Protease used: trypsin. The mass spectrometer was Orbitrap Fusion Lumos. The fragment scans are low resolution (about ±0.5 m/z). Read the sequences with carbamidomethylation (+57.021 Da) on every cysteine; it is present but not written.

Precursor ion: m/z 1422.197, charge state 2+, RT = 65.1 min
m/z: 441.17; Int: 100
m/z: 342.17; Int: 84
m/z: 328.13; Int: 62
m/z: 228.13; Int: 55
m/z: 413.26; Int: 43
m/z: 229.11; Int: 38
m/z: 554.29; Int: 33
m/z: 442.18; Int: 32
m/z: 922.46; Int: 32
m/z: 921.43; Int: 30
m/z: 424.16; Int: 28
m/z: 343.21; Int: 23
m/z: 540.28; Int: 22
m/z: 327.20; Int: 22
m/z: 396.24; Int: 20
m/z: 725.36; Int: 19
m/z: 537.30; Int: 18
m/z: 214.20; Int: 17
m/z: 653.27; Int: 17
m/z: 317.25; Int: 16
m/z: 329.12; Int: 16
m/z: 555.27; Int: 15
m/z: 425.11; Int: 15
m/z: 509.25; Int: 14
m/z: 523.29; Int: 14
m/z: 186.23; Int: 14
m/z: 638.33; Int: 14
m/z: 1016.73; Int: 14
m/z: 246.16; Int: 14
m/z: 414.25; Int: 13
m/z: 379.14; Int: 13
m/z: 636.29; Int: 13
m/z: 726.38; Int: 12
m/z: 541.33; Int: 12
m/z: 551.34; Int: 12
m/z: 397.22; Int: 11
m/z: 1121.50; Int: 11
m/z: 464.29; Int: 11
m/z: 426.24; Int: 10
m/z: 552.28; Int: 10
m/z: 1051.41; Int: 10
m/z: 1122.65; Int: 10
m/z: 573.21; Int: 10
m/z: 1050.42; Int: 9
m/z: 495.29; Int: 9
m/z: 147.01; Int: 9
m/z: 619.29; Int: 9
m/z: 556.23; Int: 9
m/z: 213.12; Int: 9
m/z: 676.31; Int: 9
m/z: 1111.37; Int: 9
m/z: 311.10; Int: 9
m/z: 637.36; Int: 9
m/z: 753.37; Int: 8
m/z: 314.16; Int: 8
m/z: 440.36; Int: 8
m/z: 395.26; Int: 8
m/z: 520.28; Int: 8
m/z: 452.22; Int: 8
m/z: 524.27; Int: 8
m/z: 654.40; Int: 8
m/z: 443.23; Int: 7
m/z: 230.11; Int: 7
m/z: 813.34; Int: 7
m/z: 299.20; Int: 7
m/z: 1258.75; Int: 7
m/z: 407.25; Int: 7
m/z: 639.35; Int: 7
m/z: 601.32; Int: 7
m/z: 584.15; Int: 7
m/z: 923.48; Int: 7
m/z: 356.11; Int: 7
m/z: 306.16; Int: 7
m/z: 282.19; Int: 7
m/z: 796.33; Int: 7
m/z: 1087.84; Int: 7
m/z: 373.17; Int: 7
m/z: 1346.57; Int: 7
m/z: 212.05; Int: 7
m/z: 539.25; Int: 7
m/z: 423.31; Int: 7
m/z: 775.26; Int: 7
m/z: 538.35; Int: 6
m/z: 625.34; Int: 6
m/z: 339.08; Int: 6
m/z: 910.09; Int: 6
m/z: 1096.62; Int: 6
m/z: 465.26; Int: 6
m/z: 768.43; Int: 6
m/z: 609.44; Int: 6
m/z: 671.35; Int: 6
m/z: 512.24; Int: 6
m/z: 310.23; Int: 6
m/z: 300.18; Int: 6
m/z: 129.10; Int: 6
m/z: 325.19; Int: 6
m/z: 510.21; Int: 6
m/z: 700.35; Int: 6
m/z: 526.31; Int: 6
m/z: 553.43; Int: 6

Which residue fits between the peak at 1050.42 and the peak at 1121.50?
gap=71.08; residue=alanine (A); residue mass=71.04

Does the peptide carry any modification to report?
No modification to report.

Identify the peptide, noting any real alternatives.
{"INNVLVCPNSNCISHAEPVSSSFAVK": 0.99}

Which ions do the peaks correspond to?
mz,ion
129.10,y1-H2O
147.01,y1
228.13,b2
246.16,y2
299.20,y3-H2O
314.16,a3
317.25,y3
325.19,b3-NH3
342.17,b3
413.26,a4
423.31,b4-H2O
424.16,b4-NH3
441.17,b4
442.18,b4 iso1
464.29,y4
526.31,a5
537.30,b5-NH3
538.35,b5-NH3 iso1
551.34,y5
554.29,b5
555.27,b5 iso1
625.34,a6
636.29,b6-NH3
638.33,y6
639.35,y6 iso1
653.27,b6
654.40,b6 iso1
725.36,y7
796.33,b7-NH3
813.34,b7
921.43,y9
1050.42,y10
1121.50,y11
1258.75,y12